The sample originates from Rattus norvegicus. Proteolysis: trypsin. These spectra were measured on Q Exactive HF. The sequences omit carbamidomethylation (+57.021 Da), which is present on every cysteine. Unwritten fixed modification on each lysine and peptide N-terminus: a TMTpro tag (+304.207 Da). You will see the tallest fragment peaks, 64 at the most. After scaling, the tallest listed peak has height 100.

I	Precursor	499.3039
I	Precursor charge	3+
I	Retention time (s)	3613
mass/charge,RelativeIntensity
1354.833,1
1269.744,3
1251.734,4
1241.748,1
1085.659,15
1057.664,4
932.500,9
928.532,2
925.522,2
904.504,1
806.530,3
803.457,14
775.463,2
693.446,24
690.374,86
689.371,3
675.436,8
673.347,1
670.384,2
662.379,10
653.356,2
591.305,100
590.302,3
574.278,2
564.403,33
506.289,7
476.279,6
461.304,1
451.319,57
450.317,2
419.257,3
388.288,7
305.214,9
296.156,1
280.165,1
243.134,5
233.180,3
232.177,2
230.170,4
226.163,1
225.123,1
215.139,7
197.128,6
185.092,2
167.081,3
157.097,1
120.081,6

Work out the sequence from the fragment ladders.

Precursor m/z = 499.3039, charge = 3+, neutral mass = 1494.890 Da.

y series | from C-terminus | start H2O + H+ (19.018):
y1 451.319: +432.301 = K(+304.21)
y2 564.403: +113.084 = L/I
y3 693.446: +129.043 = E
y4 806.530: +113.084 = L/I
Mass difference, last y ion to MH+: 689.37 = unidentified residues

b ladder, read from the N-terminal end, beginning with a proton (1.007):
b1 419.257: +418.250 = N with the terminal +304.21
b2 476.279: +57.022 = G
b3 591.305: +115.026 = D
b4 690.374: +99.069 = V
b5 803.457: +113.083 = L/I
b6 932.500: +129.043 = E
Gap between the last b ion and the whole peptide (MH+, less water): 545.39 = a gap (could be K(+304.21) + L/I, in either order)

Match = NGDVIELK, mass (calc.) = 1494.890 Da. Caveat: nothing in these steps tells L from I.

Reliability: confident
Fragment assignments: 215.139 [int(IE-CO)] | 225.123 [int(IE-H2O)] | 226.163 [y1++] | 243.134 [int(IE)] | 305.214 [intact tag] | 419.257 [b1] | 451.319 [y1] | 476.279 [b2] | 564.403 [y2] | 574.278 [b3-NH3] | 591.305 [b3] | 662.379 [a4] | 673.347 [b4-NH3] | 675.436 [y3-H2O] | 690.374 [b4] | 693.446 [y3] | 775.463 [a5] | 803.457 [b5] | 806.530 [y4] | 904.504 [a6] | 932.500 [b6]